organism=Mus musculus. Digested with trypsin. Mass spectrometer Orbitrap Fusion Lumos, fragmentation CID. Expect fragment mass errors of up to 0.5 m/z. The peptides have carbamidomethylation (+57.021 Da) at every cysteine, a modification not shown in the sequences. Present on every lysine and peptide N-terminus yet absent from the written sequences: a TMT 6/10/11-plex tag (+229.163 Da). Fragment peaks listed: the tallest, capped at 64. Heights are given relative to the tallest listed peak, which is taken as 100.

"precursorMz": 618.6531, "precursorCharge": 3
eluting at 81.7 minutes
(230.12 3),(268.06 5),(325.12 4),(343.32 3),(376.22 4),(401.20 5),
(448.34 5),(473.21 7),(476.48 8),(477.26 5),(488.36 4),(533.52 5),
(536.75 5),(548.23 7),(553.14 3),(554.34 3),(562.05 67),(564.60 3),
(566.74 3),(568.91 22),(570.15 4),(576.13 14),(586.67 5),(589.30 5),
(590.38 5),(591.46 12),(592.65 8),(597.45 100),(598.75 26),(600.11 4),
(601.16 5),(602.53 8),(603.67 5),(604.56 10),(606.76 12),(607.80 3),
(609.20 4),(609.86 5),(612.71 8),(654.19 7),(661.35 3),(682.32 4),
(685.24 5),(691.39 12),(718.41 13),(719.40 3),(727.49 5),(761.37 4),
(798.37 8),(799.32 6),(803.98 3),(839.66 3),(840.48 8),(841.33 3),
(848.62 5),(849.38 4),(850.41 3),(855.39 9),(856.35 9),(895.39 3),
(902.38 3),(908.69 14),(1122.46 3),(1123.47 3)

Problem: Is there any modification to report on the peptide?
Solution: Yes. On the peptide: oxidation on M2 and oxidation on M11.

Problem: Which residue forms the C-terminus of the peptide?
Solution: That is arginine (R).

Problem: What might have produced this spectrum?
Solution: VM[Oxidation]IEPSGPIHM[Oxidation]PER (secure)

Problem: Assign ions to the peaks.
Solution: 401.20 y3+ | 548.23 y4+ | 685.24 y5+ | 798.37 y6+ | 895.39 y7+ | 568.91 y10++ | 589.30 b3+ | 718.41 b4+ | 902.38 b6+ | 727.49 b11++ | 840.48 b13++ | 476.48 b2+ or y8++ | 612.71 p-H2O+++ | 719.40 b4+ M+1

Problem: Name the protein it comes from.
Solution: Nephronectin (Npnt, Q91V88), residues 259 to 272.